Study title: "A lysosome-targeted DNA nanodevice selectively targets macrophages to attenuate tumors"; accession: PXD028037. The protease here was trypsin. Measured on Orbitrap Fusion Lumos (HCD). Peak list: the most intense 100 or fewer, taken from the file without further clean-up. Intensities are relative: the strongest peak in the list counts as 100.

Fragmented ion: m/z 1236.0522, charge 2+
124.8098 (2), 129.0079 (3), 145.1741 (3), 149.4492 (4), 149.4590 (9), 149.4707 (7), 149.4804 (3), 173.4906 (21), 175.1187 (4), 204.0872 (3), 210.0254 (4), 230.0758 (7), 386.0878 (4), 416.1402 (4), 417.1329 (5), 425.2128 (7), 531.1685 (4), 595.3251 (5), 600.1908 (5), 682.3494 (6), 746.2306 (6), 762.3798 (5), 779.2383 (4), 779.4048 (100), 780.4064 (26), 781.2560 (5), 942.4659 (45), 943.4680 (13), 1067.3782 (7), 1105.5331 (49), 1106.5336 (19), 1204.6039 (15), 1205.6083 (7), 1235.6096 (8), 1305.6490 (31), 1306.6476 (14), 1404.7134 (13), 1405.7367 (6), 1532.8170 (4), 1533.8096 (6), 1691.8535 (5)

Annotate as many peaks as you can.
175.1187  y(1)
425.2128  y(3)
595.3251  y(5)
682.3494  y(6)
779.4048  y(7)
942.4659  y(8)
1105.5331  y(9)
1204.6039  y(10)
1305.6490  y(11)
1404.7134  y(12)
230.0758  b(2)
416.1402  b(4)
531.1685  b(5)
781.2560  b(7)
1067.3782  b(10)
762.3798  y(7)-17
600.1908  b(6)-18
780.4064  y(7) 13C
943.4680  y(8) 13C
1106.5336  y(9) 13C
1205.6083  y(10) 13C
1306.6476  y(11) 13C

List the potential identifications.
NDGEDSYGTQVTVYYPSGLSYR, probability 99%

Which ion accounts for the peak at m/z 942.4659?
m/z 942.4659 is identified as y(8), representing the last 8 residues (YPSGLSYR), charge 1+.

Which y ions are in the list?
y1, y3, y5, y6, y7, y8, y9, y10, y11 and y12.